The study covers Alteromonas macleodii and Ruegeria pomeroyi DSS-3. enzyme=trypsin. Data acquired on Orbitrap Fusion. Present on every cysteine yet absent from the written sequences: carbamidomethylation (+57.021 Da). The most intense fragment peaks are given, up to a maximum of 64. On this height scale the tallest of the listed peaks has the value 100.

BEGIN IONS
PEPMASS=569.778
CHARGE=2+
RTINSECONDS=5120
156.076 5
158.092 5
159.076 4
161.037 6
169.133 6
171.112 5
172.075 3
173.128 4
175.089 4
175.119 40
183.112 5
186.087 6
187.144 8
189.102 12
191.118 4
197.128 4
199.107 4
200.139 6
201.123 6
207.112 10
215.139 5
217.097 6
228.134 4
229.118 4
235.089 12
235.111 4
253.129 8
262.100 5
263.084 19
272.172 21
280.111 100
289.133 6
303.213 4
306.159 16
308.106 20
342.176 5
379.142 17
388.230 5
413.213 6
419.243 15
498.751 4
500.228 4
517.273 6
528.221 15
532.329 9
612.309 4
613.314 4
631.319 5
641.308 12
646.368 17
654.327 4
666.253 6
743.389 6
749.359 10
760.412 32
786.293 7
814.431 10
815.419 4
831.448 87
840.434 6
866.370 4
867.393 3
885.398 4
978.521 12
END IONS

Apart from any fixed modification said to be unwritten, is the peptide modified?
No reportable modification.

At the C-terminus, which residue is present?
It is arginine (R).

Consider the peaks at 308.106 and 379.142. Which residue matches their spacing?
Taking the difference yields 71.036, in agreement with alanine (A), residue mass 71.037.

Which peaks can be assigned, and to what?
y(1) = 175.119, y(2) = 306.159, y(3) = 419.243, y(4) = 532.329, y(5) = 646.368, y(6) = 760.412, y(7) = 831.448, y(8) = 978.521, b(2) = 308.106, b(3) = 379.142, y(1)-NH3 = 158.092, y(2)-NH3 = 289.133, y(6)-NH3 = 743.389, a(2) = 280.111, internal-AN = 186.087, internal-NL-CO = 200.139, internal-NL = 228.134, internal-NNL = 342.176, internal-ANNL = 413.213

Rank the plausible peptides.
CFANNLIMR
Reliability: 99%

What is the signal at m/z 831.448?
m/z 831.448 is due to y(7), that is, the last 7 residues (ANNLIMR), charge 1+.

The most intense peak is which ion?
Identity of m/z 280.111: a(2) - the first 2 residues (CF), charge 1+, minus CO.